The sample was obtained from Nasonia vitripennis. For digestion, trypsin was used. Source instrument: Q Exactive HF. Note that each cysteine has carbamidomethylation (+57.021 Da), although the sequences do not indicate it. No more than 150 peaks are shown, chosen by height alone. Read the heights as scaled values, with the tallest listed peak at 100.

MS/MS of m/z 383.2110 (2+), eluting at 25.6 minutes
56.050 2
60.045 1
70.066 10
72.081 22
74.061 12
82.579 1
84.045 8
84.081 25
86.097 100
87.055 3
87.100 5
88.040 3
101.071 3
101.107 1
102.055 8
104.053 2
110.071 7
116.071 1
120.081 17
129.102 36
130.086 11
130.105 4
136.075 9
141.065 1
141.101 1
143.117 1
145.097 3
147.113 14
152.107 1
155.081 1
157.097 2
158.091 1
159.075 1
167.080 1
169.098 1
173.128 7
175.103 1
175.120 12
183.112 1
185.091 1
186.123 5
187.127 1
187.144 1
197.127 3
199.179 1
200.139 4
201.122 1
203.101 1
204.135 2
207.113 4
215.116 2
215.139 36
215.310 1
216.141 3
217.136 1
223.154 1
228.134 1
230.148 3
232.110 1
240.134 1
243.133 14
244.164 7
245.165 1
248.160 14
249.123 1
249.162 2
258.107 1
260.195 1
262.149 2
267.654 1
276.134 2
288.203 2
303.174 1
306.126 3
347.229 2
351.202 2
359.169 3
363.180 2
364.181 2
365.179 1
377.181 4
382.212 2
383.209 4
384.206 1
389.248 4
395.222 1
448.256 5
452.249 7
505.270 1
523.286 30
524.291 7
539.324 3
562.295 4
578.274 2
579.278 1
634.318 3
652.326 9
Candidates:
1. LEAGFTK, probability 99%
PTMs: none
Calculated mass: 764.4069 Da
Mass error: +0.8 ppm
Bond coverage: 5 of 6
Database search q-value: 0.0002
Peak labels:
mz,ion
74.06,imm. T
84.05,imm. E-H2O
84.08,imm. K-NH3
86.10,imm. L/I
87.10,imm. L/I 13C
101.11,imm. K
102.06,imm. E
120.08,imm. F
129.10,y1-H2O+
130.09,y1-NH3+
130.11,y1-H2O+ 13C
147.11,y1+
215.14,a2+
216.14,a2+ 13C
230.15,y2-H2O+
243.13,b2+
248.16,y2+
249.12,int FT
249.16,y2+ 13C
258.11,int EAG
262.15,y5++
276.13,int AGF
377.18,int AGFT
383.21,parent++
452.25,y4+
505.27,y5-H2O+
523.29,y5+
524.29,y5+ 13C
634.32,y6-H2O+
652.33,y6+